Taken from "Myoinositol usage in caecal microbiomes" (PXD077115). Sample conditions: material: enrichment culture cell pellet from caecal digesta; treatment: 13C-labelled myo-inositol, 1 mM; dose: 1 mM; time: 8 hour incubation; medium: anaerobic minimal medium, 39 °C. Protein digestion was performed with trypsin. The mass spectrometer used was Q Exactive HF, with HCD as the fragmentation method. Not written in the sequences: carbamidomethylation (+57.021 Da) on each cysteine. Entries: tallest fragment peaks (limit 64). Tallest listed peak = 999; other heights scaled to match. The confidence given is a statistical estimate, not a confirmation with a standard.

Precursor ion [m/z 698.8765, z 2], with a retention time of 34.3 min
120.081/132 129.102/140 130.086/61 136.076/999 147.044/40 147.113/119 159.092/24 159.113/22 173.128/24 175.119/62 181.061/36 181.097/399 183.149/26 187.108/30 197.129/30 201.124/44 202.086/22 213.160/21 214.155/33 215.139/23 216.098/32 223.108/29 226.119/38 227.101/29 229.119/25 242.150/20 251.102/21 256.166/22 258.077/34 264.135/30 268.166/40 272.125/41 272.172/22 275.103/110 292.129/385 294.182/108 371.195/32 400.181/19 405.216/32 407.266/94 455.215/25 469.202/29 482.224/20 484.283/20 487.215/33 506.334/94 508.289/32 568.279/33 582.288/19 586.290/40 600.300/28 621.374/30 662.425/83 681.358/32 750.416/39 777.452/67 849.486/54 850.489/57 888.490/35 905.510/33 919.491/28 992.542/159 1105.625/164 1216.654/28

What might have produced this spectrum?
YQLSQDGVVLFK [0.99]

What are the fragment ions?
- 147.113: y1 +K
- 294.182: y2 +F
- 407.266: y3 +L
- 506.334: y4 +V
- 662.425: y6 +GV
- 777.452: y7 +D
- 905.510: y8 +Q
- 992.542: y9 +S
- 1105.625: y10 +L
- 292.129: b2 +YQ
- 405.216: b3 +L
- 129.102: y1-H2O
- 130.086: y1-NH3
- 888.490: y8-NH3
- 1216.654: y11-NH3
- 275.103: b2-NH3
- 264.135: a2
- 173.128: internal LS-CO
- 201.124: internal LS
- 213.160: internal VL
- 214.155: internal QL-CO
- 216.098: internal SQ
- 242.150: internal QL
- 256.166: internal GVV
- 272.125: internal DGV
- 371.195: internal DGVV
- 400.181: internal QDGV
- 120.081: Imm-F
- 136.076: Imm-Y

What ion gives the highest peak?
Ion: Imm-Y. m/z: 136.076. Corresponds to the immonium ion of tyrosine.

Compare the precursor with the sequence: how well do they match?
Using the theoretical m/z of 698.8772, one obtains an error of -1.0 ppm.

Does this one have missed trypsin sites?
It has none.